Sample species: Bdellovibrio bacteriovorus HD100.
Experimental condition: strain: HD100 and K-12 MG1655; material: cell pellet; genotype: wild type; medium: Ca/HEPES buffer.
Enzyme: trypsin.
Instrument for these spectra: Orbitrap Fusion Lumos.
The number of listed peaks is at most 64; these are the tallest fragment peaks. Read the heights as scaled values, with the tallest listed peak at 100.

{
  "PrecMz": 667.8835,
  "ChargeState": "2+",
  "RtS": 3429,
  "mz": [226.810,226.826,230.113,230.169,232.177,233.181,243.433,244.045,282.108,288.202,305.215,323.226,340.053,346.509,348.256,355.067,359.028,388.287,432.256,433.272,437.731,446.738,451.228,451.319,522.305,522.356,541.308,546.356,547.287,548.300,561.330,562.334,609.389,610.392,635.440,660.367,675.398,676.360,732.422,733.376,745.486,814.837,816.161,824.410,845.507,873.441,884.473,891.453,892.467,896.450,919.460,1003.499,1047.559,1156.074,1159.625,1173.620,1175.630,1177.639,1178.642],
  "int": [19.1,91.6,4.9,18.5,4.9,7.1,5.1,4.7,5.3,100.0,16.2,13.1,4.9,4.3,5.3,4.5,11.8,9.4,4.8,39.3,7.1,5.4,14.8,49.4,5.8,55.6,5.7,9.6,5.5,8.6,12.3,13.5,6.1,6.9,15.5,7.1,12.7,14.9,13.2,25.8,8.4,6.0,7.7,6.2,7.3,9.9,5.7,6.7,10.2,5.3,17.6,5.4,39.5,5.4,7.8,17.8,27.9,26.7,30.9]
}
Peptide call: (tmtpro)-QIEGISDIR (confidence 0.98)
Precursor error: -0.1 ppm
Share of listed intensity explained: 27%
Precursor neutral mass: 1333.752 Da
Peak annotations: 288.202 y2, 305.215 cleaved tag, 433.272 b1, 546.356 b2, 660.367 y6, 675.398 b3, 732.422 b4, 845.507 b5, 884.473 y8-H2O, 1047.559 b7